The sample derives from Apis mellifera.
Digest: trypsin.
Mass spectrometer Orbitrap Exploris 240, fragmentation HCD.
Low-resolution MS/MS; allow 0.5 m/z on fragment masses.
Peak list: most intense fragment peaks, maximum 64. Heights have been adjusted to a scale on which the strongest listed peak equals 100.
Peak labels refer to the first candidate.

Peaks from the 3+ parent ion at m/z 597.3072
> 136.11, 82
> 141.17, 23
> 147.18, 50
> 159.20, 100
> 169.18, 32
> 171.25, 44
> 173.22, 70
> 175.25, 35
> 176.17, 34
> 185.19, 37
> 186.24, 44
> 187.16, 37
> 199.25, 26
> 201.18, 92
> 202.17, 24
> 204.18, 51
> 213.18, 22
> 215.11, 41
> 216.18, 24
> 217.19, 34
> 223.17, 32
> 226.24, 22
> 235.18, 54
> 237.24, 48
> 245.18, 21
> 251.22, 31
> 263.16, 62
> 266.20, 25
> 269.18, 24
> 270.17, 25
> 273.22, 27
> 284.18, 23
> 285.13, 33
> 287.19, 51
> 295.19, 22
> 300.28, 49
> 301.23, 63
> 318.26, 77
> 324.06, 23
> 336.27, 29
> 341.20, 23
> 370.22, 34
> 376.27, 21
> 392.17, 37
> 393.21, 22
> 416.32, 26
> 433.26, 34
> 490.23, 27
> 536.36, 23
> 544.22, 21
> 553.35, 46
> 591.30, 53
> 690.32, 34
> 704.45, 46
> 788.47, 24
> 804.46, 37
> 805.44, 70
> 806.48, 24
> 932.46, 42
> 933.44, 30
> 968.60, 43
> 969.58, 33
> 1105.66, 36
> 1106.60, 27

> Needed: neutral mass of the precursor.
Applying (m/z − 1.00728) × 3 yields 1788.900 Da.

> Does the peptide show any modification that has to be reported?
Negative.

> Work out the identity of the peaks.
147.18  y1 +K
204.18  y2 +G
318.26  y3 +N
433.26  y4 +D
217.19  y4(2+)
704.45  y7 +GTL
805.44  y8 +T
968.60  y9 +Y
1105.66  y10 +H
553.35  y10(2+)
159.20  b2 +TG
287.19  b3 +Q
186.24  y2-18
300.28  y3-18
416.32  y4-17
788.47  y8-17
141.17  b2-18
269.18  b3-18
270.17  b3-17
370.22  b4-18
544.22  b10(2+) or y10-18(2+)
136.11  imm(Y)
806.48  y8+i
969.58  y9+i
1106.60  y10+i

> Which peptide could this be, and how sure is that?
TGQTVVVHYTGTLDNGK
Confidence: 99%

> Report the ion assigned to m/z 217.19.
The peak at m/z 217.19 comes from y4(2+), that is, the last 4 residues (DNGK), charge 2+.

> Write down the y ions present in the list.
y1, y2, y3, y4, y7, y8, y9 and y10.

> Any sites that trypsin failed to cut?
No missed cleavages.

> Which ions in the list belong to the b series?
b2 and b3.